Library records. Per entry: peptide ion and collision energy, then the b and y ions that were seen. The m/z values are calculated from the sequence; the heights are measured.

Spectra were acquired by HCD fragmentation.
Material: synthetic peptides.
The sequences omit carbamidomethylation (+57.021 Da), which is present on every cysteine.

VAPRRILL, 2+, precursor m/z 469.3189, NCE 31
132.1019:666 = y1+
171.1128:999 = b2+
290.6875:333 = b5++
384.2661:999 = y6++
403.7716:333 = b7++
419.7847:333 = y7++

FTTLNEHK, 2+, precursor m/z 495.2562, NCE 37
147.1128:400 = y1+
249.1234:270 = b2+
284.1717:969 = y2+
350.1711:30 = b3+
371.1981:60 = y6++
413.2143:230 = y3+
527.2573:649 = y4+
640.3413:559 = y5+
741.3890:999 = y6+
842.4366:440 = y7+

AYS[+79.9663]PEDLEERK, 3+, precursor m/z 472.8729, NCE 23
147.1128:40 = y1+
152.1106:20 = y2++
216.6319:10 = y3++
235.1077:290 = b2+
281.1532:10 = y4++
303.2139:30 = y2+
337.6952:190 = y5++
395.2087:50 = y6++
402.1061:150 = b3+
432.2565:70 = y3+
459.7300:50 = y7++
508.2564:889 = y8++
561.2991:70 = y4+
591.7556:999 = y9++
673.2872:150 = y10++
674.3832:20 = y5+
743.2284:70 = b6+
789.4101:60 = y6+
918.4527:10 = y7+